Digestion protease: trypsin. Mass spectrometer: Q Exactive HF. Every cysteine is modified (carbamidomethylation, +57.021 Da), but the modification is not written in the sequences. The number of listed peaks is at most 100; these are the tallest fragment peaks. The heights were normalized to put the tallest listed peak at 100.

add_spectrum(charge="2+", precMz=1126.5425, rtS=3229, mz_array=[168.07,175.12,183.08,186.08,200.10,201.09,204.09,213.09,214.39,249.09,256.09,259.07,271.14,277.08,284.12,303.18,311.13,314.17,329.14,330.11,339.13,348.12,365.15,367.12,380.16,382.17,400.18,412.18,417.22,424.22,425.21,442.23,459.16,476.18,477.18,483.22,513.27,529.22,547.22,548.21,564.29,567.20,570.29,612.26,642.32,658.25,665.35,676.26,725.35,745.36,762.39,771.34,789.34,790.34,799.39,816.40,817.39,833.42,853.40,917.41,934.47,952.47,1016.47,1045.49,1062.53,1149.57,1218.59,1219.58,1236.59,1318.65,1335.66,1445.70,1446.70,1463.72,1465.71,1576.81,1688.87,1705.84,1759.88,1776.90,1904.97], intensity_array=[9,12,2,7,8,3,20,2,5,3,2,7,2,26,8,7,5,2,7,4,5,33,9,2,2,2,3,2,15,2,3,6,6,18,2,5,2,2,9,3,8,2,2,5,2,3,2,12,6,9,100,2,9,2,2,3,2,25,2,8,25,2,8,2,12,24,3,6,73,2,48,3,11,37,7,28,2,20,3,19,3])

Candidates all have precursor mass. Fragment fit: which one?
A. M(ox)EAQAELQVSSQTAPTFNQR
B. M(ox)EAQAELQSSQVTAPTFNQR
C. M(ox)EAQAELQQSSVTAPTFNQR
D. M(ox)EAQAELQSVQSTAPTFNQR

Option: A; peptide: M(ox)EAQAELQVSSQTAPTFNQR. Matched b and y ion counts: 24 for A, 21 for B, 21 for C and 22 for D.

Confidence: strong, 90%
Ions assigned: y1 175.12 | int. EA-H2O 183.08 | int. AQ 200.10 | int. EA 201.09 | b2-CH4SO 213.09 | a2 249.09 | b2-H2O 259.07 | int. AQA 271.14 | b2 277.08 | b3-CH4SO 284.12 | y2 303.18 | int. EAQ-H2O 311.13 | int. AEL 314.17 | int. EAQ 329.14 | b3-H2O 330.11 | b3 348.12 | int. EAQA 400.18 | b4-CH4SO 412.18 | y3 417.22 | int. QAEL 442.23 | b4-NH3 459.16 | b4 476.18 | b5-CH4SO 483.22 | b5 547.22 | y4 564.29 | b6-CH4SO 612.26 | b6-H2O 658.25 | b6 676.26 | b7-CH4SO 725.35 | y6-NH3 745.36 | y6 762.39 | b7-H2O 771.34 | b7 789.34 | y7-NH3 816.40 | y7 833.42 | b8-CH4SO 853.40 | b8 917.41 | y8 934.47 | b9-CH4SO 952.47 | b9 1016.47 | y9-NH3 1045.49 | y9 1062.53 | y10 1149.57 | y11-H2O 1218.59 | y11-NH3 1219.58 | y11 1236.59 | y12-NH3 1318.65 | y12 1335.66 | y13-H2O 1445.70 | y13-NH3 1446.70 | y13 1463.72 | y14 1576.81 | y15 1705.84 | y16-NH3 1759.88 | y16 1776.90 | y17 1904.97